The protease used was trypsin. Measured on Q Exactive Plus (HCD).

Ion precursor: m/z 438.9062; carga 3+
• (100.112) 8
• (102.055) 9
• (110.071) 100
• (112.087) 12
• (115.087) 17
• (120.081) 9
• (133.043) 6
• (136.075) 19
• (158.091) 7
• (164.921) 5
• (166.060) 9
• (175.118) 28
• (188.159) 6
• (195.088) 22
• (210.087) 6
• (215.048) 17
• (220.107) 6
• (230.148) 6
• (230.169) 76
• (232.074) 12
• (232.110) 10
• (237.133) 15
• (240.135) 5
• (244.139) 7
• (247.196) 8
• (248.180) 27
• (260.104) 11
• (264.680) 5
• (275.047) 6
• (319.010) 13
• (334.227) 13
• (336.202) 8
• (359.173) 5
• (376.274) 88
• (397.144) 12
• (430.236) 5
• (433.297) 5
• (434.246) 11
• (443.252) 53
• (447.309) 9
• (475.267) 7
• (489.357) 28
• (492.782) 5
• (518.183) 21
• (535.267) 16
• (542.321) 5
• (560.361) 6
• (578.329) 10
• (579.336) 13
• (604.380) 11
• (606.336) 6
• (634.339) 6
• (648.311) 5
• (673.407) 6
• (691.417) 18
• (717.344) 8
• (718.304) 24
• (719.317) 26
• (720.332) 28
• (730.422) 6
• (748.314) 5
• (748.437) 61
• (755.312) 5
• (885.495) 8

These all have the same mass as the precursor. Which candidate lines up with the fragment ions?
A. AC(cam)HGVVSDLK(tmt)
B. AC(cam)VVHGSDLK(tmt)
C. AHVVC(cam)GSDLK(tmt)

B (AC(cam)VVHGSDLK(tmt)). Count the b and y ions that match: 6 for A, 10 for B and 5 for C.

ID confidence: 99%
Annotated peaks:
y1: 376.274
y2: 489.357
y3: 604.380
y4: 691.417
y5: 748.437
y6: 885.495
y6++: 443.252
y7++: 492.782
y8++: 542.321
b2: 232.074
y4-H2O: 673.407
y5-H2O: 730.422
y6-H2O++: 434.246
HG internal: 195.088
C(cam)V-CO internal: 232.110
VH internal: 237.133
C(cam)V internal: 260.104
VVH internal: 336.202
C(cam)VV internal: 359.173
HGSD internal: 397.144
Imm-H: 110.071
Imm-C(cam): 133.043
whole tag: 230.169